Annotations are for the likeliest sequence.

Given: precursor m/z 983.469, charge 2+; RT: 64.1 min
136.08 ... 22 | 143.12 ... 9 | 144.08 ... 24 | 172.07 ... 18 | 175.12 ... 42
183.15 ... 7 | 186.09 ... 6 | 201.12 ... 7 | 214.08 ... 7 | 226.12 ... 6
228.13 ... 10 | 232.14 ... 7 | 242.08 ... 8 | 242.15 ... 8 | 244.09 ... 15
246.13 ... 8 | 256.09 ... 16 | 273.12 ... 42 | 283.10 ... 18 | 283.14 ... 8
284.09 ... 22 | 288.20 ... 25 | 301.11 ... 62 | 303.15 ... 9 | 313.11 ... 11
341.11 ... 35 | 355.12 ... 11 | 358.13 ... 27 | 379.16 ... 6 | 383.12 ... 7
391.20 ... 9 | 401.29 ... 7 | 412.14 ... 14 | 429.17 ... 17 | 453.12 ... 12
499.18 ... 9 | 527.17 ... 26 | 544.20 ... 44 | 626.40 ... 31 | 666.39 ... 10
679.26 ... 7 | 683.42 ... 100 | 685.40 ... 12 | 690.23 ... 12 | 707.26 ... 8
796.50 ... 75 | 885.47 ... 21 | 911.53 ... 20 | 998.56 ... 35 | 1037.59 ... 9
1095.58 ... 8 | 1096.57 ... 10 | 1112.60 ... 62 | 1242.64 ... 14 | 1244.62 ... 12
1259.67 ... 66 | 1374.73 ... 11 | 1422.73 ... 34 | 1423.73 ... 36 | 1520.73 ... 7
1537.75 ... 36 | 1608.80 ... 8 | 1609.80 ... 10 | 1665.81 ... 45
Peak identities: 136.08 imm(Y) | 175.12 y1 | 226.12 internal PQ | 242.15 internal QI | 244.09 internal E[+57.0215]G | 273.12 a2 | 283.10 b2-H2O | 283.14 internal GPQ | 284.09 b2-NH3 | 288.20 y2 | 301.11 b2 | 341.11 b3-NH3 | 358.13 b3 | 401.29 y3 | 412.14 b4-NH3 | 429.17 b4 | 527.17 b5-NH3 | 544.20 b5 | 626.40 y5 | 666.39 y6-NH3 | 679.26 a6 | 683.42 y6 | 690.23 b6-NH3 | 707.26 b6 | 796.50 y7 | 911.53 y8 | 998.56 y9 | 1095.58 y10-NH3 | 1112.60 y10 | 1242.64 y11-NH3 | 1259.67 y11 | 1422.73 y12 | 1423.73 y12 13C | 1520.73 y13-NH3 | 1537.75 y13 | 1608.80 y14 | 1609.80 y14 13C | 1665.81 y15
Sequences that fit: {"NE[+57.0215]GADYFNSDIGPQILR": "50%", "[+57.0215]-NEGADYFNSDIGPQILR": "10%"}
These differ only in where the modification sits.
Observed mass: 1964.923 Da

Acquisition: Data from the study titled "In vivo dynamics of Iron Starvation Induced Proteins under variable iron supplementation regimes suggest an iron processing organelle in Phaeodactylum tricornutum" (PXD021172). The sample was prepared from Phaeodactylum tricornutum. Sample details: material: cells. Protease for the digest: trypsin. Data acquired on Q Exactive Plus.